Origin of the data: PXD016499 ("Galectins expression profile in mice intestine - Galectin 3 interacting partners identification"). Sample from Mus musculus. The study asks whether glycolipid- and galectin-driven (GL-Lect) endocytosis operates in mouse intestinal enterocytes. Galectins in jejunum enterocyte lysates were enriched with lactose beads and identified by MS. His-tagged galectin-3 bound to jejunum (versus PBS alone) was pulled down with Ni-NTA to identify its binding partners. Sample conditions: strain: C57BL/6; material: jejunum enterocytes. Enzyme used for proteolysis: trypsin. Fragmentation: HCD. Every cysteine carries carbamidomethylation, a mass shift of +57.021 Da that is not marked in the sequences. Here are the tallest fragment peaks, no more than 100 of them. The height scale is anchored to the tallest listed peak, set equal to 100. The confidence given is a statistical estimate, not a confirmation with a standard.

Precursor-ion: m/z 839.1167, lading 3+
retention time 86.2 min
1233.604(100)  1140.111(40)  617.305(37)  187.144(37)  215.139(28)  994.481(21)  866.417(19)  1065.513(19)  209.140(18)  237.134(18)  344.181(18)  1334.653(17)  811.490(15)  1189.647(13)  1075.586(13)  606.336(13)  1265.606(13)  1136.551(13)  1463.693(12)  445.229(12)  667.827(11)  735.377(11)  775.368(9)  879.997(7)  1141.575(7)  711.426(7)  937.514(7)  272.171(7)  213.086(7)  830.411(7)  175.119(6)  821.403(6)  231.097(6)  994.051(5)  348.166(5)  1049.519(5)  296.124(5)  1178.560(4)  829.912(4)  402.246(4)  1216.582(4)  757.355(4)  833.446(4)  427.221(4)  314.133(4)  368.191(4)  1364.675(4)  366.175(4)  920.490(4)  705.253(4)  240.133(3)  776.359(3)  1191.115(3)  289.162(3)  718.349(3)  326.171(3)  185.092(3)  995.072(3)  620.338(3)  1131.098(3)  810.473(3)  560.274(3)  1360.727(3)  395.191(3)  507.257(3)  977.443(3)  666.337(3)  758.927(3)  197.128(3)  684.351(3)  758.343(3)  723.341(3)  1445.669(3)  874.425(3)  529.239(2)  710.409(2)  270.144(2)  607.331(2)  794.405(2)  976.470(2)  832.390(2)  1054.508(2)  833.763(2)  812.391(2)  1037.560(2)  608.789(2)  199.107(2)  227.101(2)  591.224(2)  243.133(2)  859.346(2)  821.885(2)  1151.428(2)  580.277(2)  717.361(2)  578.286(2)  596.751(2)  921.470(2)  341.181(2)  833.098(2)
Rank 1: HVEYIDIERPSTGGLGFSVVALR (confidence 90%)
Mods: none
Formula: C113H179N31O34
Precursor error: +2.1 ppm
Explained intensity: 20%
Species: Mus musculus
Measured neutral mass: 2514.328 Da
Order not shown by the fragments: I7-E8, P10-L22
Identified fragments:
1140.111: y21++
209.140: a2+
237.134: b2+
1189.647: y22++
1075.586: y20++
879.997: y17++
937.514: y18++
175.119: y1+
994.051: y19++
348.166: b3-H2O+
757.355: b6+
833.446: p-NH3+++
366.175: b3+
1131.098: y21-H2O++
758.927: y15++
529.239: b4+
578.286: b9++
833.098: p-H2O+++
Likely also present: TLETPAAQMEGFLNR (2+), giving b2+ 215.139, y2+ 289.162, b3+ 344.181, y3+ 402.246, b4+ 445.229, y5+ 606.336, y6+ 735.377, y7+ 866.417, y8+ 994.481, y9+ 1065.513, y10+ 1136.551, y11+ 1233.604, y12+ 1334.653, y13+ 1463.693